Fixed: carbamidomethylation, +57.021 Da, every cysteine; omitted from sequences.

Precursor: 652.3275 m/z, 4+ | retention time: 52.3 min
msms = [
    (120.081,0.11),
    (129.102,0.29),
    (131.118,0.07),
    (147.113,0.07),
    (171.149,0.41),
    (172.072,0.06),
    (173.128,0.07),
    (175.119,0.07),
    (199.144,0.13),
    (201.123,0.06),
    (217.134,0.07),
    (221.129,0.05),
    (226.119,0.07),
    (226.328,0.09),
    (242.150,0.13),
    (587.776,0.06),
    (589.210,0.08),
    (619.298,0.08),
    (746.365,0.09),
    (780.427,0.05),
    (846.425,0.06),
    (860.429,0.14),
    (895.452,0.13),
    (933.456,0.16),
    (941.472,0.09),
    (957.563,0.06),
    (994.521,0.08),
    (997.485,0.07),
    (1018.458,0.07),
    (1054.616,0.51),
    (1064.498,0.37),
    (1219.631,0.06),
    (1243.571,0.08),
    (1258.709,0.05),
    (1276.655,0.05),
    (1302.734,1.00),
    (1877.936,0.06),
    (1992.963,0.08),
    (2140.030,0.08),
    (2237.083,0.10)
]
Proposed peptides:
* VVGNPFDSRTEQGPQVDETQFKK (firm)
Mods: none
Calculated mass: 2605.2772 Da
Explained intensity: 33%
Bond coverage: 11 of 22
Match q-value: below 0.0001
Protein's organism: Rattus norvegicus
Measured neutral mass: 2605.281 Da
Order not shown by the fragments: G3-N4, S8-Q12, P14-Q15, E18-K22
Annotated peaks:
147.113,y1
780.427,y6
895.452,y7
994.521,y8
1219.631,y10
1276.655,y11
1877.936,y16
1992.963,y17
2140.030,y18
2237.083,y19
746.365,y19^3
199.144,b2
129.102,y1-H2O
171.149,a2
120.081,imm F
Probably co-isolated: IQMSNLMNQAR/2 at m/z 653.32, with y1 175.119, b2 242.150, y5 619.298, y7 846.425, y8 933.456, y9 1064.498

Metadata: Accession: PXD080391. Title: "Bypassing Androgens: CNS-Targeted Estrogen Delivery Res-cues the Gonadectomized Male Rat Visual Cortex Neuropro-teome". The sample was taken from Rattus norvegicus. The study asks how androgen deprivation by orchiectomy changes the visual cortex proteome of male Brown Norway rats. It also tests whether brain-targeted estradiol delivery from DHED prodrug eye drops reverses these changes. The discovery comparison is intact (naive) versus orchiectomized rats, n=5 each; a second set compares orchiectomized rats given DHED or vehicle eye drops for 21 days. Sample conditions: strain: Brown Norway; material: visual cortex; treatment: orchiectomy. The digestion used trypsin. Acquired on Orbitrap Exploris 480.